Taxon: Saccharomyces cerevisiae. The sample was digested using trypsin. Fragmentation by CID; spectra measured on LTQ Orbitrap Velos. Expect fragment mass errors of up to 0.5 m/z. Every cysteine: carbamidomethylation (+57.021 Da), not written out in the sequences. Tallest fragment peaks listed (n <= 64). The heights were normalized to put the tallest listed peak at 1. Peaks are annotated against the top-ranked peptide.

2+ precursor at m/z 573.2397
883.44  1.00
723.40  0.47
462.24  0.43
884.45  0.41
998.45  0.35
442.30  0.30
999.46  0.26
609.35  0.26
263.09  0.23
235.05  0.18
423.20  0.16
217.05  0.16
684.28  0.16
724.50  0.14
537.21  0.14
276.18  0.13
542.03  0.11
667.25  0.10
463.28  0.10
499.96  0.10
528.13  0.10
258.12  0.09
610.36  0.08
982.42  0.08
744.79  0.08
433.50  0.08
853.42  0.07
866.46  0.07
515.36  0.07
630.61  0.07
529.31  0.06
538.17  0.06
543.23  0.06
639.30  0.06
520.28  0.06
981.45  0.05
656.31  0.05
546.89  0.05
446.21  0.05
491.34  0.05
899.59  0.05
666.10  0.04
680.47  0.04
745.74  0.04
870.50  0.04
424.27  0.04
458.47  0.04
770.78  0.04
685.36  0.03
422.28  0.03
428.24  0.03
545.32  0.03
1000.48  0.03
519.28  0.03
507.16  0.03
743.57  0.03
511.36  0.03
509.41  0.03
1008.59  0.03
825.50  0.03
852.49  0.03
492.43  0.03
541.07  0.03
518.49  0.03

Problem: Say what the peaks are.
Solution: 276.18 = y2+; 462.24 = y3+; 609.35 = y4+; 723.40 = y5+; 883.44 = y6+; 442.30 = y6++; 998.45 = y7+; 499.96 = y7++; 263.09 = b2+; 423.20 = b3+; 537.21 = b4+; 684.28 = b5+; 870.50 = b6+; 258.12 = y2-H2O+; 866.46 = y6-NH3+; 519.28 = b4-H2O+; 520.28 = b4-NH3+; 667.25 = b5-NH3+; 853.42 = b6-NH3+; 982.42 = b7-NH3+; 235.05 = a2+; 656.31 = a5+; 424.27 = b3+ iso1; 463.28 = y3+ iso1; 538.17 = b4+ iso1; 610.36 = y4+ iso1; 685.36 = b5+ iso1; 724.50 = y5+ iso1; 884.45 = y6+ iso1

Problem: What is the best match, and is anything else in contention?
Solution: {"FDCNFWEK": "confident"}

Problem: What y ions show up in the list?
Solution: y2, y3, y4, y5, y6 and y7.

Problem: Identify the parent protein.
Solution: Mitochondrial FAD-linked sulfhydryl oxidase ERV1 (ERV1, P27882), residues 174 to 181.

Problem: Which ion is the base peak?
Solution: Ion: y6+. m/z: 883.44. Corresponds to the last 6 residues (CNFWEK), charge 1+.

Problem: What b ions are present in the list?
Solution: b2, b3, b4, b5 and b6.